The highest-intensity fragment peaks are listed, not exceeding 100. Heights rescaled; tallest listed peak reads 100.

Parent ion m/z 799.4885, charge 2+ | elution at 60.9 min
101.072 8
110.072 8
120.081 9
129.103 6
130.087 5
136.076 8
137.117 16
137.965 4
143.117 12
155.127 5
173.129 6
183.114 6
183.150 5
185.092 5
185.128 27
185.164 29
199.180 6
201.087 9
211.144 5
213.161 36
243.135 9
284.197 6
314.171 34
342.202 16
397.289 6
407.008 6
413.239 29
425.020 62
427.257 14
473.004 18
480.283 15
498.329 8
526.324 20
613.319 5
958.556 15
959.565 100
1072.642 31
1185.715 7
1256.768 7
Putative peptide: VLEALLPLK[Label:13C(6)15N(2)]GLEER[Label:13C(6)15N(4)]
P(correct): 0.99
Theoretical neutral mass: 1596.9570 Da | Precursor mass error: +3.4 ppm | Intensity explained: 65% | Bonds covered: 8 of 13 | Source protein: Fatty acid synthase (FASN, P49327) | Protein positions: 2383-2396 | Order not fixed by the main ion series: V1-L2, P7-K9, G10-E12
Assigned peaks:
183.150  internal LP-CO
185.128  y1
185.164  a2
201.087  internal EA
211.144  internal LP
213.161  b2
243.135  internal LE
314.171  y2
342.202  b3
413.239  b4
427.257  internal LEAL
480.283  y8++
498.329  a5
526.324  b5
613.319  y5
959.565  y8
1072.642  y9
1185.715  y10
1256.768  y11

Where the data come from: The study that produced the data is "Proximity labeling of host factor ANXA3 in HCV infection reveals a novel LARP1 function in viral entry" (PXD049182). The sample: organism: Homo sapiens; hepatitis C virus; strain: Huh7.5; material: cell lysate streptavidin pull-down; extract: biotinylated proteins, streptavidin enrichment, in-gel trypsin digest. The peptides come from proteins digested with trypsin. Peptides were fragmented with HCD and the spectra were recorded on Q Exactive.